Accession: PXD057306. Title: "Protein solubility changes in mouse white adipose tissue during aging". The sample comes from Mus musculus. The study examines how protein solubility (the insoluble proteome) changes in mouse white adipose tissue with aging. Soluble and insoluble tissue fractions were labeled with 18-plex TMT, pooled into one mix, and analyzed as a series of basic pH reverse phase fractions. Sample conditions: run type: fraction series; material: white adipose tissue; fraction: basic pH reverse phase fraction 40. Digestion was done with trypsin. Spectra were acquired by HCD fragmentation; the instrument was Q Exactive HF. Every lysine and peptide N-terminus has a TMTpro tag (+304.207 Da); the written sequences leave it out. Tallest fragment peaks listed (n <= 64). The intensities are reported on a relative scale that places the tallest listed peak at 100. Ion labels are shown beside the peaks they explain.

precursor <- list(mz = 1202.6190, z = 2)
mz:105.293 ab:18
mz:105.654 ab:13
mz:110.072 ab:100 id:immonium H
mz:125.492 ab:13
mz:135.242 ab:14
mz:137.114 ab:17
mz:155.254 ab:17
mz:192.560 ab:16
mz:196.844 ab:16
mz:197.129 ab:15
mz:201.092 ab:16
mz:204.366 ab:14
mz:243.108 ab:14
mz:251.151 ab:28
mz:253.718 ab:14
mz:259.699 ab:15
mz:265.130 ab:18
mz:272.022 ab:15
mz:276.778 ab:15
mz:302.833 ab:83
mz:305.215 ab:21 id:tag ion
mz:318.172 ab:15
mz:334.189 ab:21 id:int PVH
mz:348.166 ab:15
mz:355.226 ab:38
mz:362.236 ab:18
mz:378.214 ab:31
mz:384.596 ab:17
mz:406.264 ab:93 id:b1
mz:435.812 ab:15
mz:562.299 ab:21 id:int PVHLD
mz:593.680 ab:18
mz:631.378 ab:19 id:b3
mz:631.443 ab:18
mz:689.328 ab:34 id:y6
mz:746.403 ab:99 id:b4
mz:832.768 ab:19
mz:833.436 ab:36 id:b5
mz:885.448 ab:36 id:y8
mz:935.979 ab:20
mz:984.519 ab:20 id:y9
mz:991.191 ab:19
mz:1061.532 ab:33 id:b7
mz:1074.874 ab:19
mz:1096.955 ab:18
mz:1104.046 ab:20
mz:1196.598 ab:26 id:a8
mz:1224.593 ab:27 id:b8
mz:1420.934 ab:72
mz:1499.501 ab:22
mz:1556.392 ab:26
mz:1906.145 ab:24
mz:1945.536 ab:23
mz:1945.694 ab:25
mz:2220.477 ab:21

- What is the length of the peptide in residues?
  Its length is 19 residues.

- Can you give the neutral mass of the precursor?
  2403.223 Da, the result of (m/z minus 1.00728) times 2.

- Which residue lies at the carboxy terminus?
  Phenylalanine (F).

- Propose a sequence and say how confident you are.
  TPQDSPMYPVVPVHLDGTF
Estimated confidence: 99%
Other possibilities: none in contention

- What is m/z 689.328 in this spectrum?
  m/z 689.328: y6, the last 6 residues (HLDGTF), charge 1+.

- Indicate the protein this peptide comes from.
  Eosinophil cationic protein 1 (Ear1, P97426), residues 137 to 155 (not unique: other genes encoding it, 5).

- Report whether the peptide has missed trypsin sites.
  It has none.